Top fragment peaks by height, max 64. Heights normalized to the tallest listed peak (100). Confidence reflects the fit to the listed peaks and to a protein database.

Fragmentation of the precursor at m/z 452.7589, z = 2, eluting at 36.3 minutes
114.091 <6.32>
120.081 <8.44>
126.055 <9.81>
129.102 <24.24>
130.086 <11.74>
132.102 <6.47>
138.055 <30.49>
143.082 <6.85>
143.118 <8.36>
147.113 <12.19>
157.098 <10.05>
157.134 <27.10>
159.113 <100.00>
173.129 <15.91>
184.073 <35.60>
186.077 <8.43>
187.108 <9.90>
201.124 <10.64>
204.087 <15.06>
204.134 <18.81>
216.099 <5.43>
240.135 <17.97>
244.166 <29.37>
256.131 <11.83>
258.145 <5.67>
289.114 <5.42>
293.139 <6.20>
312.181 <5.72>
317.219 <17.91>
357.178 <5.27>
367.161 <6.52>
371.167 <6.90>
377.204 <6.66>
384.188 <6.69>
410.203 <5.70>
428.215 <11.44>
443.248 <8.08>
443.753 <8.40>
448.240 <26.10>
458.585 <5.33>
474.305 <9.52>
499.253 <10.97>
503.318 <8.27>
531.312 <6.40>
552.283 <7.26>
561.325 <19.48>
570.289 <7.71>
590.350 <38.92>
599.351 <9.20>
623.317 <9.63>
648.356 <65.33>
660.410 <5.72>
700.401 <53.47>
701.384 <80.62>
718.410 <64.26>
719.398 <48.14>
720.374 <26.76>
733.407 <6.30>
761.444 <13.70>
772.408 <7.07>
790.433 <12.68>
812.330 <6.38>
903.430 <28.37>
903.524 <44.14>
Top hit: SVQSSVLGK (confident)
Mods: none | Chemical formula: C38H69N11O14 | Precursor error: +0.8 ppm | Intensity explained: 40% | Protein's organism: Homo sapiens
Ions assigned:
m/z 159.113: a2+
m/z 701.384: b7+
m/z 718.410: y7+
m/z 700.401: y7-H2O+
m/z 590.350: y6+
m/z 129.102: y1-H2O+
m/z 204.134: y2+
m/z 317.219: y3+
m/z 147.113: y1+
m/z 130.086: y1-NH3+
m/z 187.108: b2+
m/z 443.753: precursor-H2O++
m/z 503.318: y5+
m/z 570.289: b6-H2O+
m/z 384.188: b4-H2O+
Further peaks fit a co-eluting peptide: GSLSIATEK, charge 2, m/z 453.25; its peaks: b3+ 258.145, y3+ 377.204, y4+ 448.240, y5+ 561.325, y6+ 648.356, y7+ 761.444

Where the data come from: The biological source of the sample is Homo sapiens. The sample: material: primary tumor tissue (colon); clinical group: gastrointestinal stromal tumor; extract: HLA class I peptides (W6/32 immunoprecipitation). Prep note: protease digestion skipped. Acquisition instrument: Orbitrap Ascend.